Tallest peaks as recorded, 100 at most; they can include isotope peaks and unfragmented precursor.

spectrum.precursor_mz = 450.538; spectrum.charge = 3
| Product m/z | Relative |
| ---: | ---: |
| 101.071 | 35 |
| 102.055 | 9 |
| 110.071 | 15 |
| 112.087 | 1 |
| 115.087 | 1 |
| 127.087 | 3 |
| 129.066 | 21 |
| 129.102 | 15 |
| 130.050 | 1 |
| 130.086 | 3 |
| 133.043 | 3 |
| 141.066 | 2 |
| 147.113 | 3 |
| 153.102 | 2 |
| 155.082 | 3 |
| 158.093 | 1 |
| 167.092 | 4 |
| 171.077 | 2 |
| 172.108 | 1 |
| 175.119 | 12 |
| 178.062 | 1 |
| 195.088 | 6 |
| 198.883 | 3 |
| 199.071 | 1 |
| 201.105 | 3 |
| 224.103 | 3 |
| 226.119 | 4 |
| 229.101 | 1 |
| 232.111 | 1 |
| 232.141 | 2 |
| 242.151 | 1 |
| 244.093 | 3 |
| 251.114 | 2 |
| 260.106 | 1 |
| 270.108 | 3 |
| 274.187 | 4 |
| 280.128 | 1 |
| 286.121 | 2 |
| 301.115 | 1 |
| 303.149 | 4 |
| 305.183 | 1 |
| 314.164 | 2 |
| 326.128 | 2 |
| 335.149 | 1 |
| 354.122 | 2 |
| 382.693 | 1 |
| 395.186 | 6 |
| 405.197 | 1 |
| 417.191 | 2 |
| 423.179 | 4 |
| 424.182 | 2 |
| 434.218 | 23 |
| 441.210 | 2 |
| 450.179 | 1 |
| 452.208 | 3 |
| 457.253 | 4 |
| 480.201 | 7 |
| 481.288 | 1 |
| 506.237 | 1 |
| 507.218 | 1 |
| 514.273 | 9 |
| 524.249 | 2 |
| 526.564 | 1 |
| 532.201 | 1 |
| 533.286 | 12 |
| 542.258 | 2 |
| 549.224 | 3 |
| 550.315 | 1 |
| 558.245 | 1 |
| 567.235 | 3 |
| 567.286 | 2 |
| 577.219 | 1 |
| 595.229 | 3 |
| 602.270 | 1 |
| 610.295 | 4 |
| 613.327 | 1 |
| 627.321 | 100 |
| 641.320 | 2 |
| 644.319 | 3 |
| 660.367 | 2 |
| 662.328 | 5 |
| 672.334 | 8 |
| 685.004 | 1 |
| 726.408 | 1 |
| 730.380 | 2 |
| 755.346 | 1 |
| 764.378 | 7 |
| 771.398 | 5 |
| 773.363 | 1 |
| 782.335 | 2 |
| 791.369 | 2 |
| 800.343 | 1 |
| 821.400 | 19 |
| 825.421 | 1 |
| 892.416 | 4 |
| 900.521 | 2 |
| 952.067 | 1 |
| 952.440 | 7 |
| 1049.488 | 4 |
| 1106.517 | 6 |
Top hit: GADGPMGHP[Oxidation]GPQGR 0.99
Mods: oxidation on P9 | Molecular formula: C54H84N20O19S | Calculated monoisotopic mass: 1348.5942 Da | Intensity explained: 60% | Protein: Putative collagen alpha-1(V) chain (A0A3Q0KS63) | Position in protein: 763-776 | Precursor neutral mass: 1348.592 Da | Residues the ladder does not order: G1-A2, P11-Q12
Interpreted peaks:
101.071: a2
110.071: imm. H
112.087: imm. R-NH3
127.087: internal GP-CO
129.066: b2
155.082: internal GP
158.093: y1-NH3
167.092: internal GH-CO
171.077: internal P[Oxidation]G
175.119: y1
195.088: internal GH
201.105: internal PM-CO
226.119: internal PQ
229.101: internal PM
232.141: y2
244.093: b3
251.114: internal HP[Oxidation]
270.108: internal DGP
286.121: internal GPM
301.115: b4
314.164: y6++
326.128: internal MGH
382.693: y7++
423.179: internal PMGH
457.253: y4
514.273: y5
602.270: y12-H2O++
610.295: y6-NH3
627.321: y6
764.378: y7
821.400: y8
952.440: y9
1049.488: y10
1106.517: y11

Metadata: The sample material stems from Schistosoma mansoni. Sample details: material: esophageal fragment; time: adult, 45 days after mouse infection. The digestion used trypsin.